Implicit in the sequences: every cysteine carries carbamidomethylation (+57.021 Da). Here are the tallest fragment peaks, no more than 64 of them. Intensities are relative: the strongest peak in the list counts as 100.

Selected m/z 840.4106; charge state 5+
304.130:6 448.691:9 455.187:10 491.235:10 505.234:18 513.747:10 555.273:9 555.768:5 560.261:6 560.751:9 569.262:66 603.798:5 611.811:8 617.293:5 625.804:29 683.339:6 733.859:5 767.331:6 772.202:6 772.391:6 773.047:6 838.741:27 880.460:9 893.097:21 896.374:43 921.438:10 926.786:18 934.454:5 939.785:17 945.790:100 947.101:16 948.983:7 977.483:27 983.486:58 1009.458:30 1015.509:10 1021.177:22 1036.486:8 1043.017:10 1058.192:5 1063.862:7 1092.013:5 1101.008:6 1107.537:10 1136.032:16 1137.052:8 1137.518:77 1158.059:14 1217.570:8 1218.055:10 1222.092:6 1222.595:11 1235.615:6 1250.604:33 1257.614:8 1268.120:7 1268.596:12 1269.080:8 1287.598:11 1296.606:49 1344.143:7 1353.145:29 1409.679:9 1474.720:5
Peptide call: WMHPSQELQIIGTYAQTEMGHGTHLRGLETTATYDPK - fairly high
Modified residues: none
Formula: C184H281N51O58S2
Matched intensity: 65%
Cleavages seen: 16 of 36
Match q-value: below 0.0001
Species: Mus musculus
Order not fixed by the main ion series: W1-H3, P4-Q6, M19-G20, G22-K37
Assigned peaks:
  448.69 b7++
  455.19 b3
  505.23 b8++
  560.26 b9-H2O++
  560.75 b9-NH3++
  569.26 b9++
  617.29 b10-NH3++
  625.80 b10++
  683.34 internal-PSQELQ
  767.33 b6
  838.74 y23+++
  880.46 y16++
  893.10 y24+++
  896.37 b7
  926.79 y25+++
  945.79 y26+++
  948.98 y17++
  983.49 y27+++
  1009.46 b8
  1021.18 y28+++
  1043.02 y19++
  1063.86 y29+++
  1107.54 y20++
  1137.52 b9
  1158.06 y21++
  1222.09 y22++
  1222.60 y22++ 13C
  1250.60 b10
  1257.61 y23++
  1474.72 y27++

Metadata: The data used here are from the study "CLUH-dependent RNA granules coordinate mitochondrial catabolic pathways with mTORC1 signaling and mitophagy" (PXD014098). Sample: Mus musculus. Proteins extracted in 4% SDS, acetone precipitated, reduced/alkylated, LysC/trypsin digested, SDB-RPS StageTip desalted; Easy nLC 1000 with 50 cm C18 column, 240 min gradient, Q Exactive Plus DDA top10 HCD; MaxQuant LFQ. Sample conditions: material: primary hepatocytes; genotype: liver-specific Cluh knockout. Protein cleavage by trypsin. Ions fragmented via HCD.